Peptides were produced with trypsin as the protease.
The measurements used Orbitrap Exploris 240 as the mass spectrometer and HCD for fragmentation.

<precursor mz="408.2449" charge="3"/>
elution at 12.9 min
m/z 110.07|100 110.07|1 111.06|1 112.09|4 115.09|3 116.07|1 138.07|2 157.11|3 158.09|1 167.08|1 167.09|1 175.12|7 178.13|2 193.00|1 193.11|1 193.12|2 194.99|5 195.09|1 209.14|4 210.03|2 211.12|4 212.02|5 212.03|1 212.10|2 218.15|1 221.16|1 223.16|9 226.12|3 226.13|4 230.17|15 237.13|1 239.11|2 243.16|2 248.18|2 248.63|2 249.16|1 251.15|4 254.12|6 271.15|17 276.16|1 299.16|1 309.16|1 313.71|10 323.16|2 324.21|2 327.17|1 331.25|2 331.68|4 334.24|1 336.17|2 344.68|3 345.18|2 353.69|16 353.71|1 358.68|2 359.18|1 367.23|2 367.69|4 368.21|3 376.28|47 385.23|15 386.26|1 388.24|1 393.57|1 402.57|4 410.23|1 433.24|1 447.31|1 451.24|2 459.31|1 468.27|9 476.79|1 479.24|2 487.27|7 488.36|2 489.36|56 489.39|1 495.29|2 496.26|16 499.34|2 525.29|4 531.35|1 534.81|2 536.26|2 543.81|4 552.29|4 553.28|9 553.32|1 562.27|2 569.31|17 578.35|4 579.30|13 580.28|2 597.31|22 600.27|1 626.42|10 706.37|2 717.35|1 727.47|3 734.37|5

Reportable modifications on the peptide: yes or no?
Yes, the peptide carries a TMT 6/10/11-plex tag on K8.

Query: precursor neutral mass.
The value is 1221.713 Da, the product of (m/z − 1.00728) and 3.

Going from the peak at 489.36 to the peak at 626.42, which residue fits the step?
The match is histidine (H): gap 137.06, residue mass 137.06.

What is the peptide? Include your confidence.
RNPQTHLK(tmt)
Estimated confidence: 98%

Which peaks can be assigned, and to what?
110.07 [H immonium], 489.36 [y2], 376.28 [y1], 597.31 [b5], 271.15 [b2], 569.31 [a5], 496.26 [b4], 230.17 [intact tag], 579.30 [b5-H2O], 626.42 [y3], 313.71 [y3²⁺], 468.27 [a4], 223.16 [int(HL-CO)], 254.12 [b2-NH3], 734.37 [b6], 211.12 [int(TH-CO)], 367.69 [b6²⁺], 402.57 [prec-NH3³⁺], 112.09 [R-NH3 immonium], 251.15 [int(HL)], 226.12 [int(PQ)], 727.47 [y4], 368.21 [b3], 239.11 [int(TH)], 358.68 [b6-H2O²⁺], 580.28 [b5-NH3], 212.10 [int(NP)], 248.63 [b4²⁺], 243.16 [a2], 479.24 [b4-NH3], 706.37 [a6], 309.16 [int(PQT-H2O)], 327.17 [int(PQT)], 476.79 [y6²⁺], 299.16 [b5²⁺], 717.35 [b6-NH3], 359.18 [b6-NH3²⁺]

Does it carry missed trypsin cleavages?
1, namely after R1.

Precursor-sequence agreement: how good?
Referenced to the computed m/z of 408.2454, the error is -1.3 ppm.

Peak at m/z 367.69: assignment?
Assignment for m/z 367.69: b6²⁺, i.e. the first 6 residues (RNPQTH), charge 2+.

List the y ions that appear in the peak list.
y1, y2, y3, y4 and y6.